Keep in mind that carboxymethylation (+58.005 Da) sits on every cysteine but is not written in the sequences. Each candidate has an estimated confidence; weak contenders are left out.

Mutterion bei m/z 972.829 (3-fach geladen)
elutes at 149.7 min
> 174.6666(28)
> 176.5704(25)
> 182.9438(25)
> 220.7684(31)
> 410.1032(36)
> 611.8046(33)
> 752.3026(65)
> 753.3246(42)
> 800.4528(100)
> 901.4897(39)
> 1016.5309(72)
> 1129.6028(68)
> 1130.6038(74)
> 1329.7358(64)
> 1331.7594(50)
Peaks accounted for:
800.4528	y8+
1130.6038	y22-H2O++
1016.5309	y10+
1129.6028	y11+
752.3026	b6+
1329.7358	y13+
901.4897	y9+
Proposed peptides:
1. FMCAQLPNPVLDSISIIDTPGILSGEK (confidence 60%)

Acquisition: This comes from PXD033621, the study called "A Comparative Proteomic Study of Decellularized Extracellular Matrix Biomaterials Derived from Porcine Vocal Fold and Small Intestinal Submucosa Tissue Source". The material is from Sus scrofa. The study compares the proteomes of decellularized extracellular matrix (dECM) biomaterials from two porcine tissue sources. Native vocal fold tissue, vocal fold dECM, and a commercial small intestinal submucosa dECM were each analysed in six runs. Conditions of this sample: material: vocal fold; treatment: decellularized. Proteins were cut into peptides with trypsin. MS instrument: Orbitrap Fusion.